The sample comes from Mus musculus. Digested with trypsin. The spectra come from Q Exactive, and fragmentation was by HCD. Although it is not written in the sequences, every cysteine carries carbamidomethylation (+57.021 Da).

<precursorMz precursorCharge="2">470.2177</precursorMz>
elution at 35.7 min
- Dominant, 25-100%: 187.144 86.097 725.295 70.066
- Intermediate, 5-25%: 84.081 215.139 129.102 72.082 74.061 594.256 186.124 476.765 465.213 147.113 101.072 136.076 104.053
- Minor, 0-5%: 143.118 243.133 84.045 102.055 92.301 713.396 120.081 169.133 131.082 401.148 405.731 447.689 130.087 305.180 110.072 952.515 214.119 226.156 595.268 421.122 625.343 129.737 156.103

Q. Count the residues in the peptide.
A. 8 amino acid residues.

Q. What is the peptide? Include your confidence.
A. TLMECASK
Match confidence: 0.99
Alternative assignments: n/a

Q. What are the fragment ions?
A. y1 = 147.11, y3 = 305.18, y4 = 465.21, y5 = 594.26, y6 = 725.30, b2 = 215.14, y1-H2O = 129.10, y1-NH3 = 130.09, a1 = 74.06, a2 = 187.14, int MEC = 421.12, imm. E-H2O = 84.05, imm. K-NH3 = 84.08, imm. L/I = 86.10, imm. E = 102.06, imm. M = 104.05

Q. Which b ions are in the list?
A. b2.

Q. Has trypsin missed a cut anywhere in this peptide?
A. None present.

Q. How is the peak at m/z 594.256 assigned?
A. It is y5 at m/z 594.256: the last 5 residues (ECASK), charge 1+.